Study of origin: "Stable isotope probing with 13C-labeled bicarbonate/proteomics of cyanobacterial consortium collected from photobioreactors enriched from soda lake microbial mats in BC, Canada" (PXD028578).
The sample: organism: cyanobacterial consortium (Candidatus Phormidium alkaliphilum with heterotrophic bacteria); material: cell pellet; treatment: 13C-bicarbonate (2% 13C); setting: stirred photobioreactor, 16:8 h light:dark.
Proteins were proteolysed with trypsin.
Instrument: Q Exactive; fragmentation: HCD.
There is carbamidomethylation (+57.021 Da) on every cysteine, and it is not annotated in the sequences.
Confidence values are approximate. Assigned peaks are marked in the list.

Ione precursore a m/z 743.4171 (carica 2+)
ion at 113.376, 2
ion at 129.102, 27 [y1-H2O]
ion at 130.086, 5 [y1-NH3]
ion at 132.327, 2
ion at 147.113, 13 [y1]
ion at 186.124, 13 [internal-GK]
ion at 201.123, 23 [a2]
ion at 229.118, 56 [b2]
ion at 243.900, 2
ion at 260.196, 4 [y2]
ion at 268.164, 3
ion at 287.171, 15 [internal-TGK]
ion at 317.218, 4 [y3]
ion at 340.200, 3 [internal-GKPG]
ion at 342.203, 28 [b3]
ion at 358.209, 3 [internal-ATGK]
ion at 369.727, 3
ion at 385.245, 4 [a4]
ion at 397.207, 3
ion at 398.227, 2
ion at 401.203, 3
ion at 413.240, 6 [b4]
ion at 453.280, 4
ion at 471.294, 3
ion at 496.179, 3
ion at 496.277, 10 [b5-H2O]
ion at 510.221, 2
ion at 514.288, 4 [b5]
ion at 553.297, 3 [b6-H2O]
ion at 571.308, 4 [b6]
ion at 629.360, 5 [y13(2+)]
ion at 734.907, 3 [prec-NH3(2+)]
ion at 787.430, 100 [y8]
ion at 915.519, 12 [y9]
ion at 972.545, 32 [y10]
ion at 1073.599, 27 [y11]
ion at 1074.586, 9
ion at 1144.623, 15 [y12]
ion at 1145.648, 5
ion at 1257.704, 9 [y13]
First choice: VELATGKPGTNTGLK
Confidence in the match: 0.99
Formula: C64H112N18O22 | Error: -0.1 ppm | Intensity explained: 90% | Cleavages seen: 9 of 14 | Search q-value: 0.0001 | Measured neutral mass: 1484.820 Da | Order taken from the database: V1-E2, P8-T12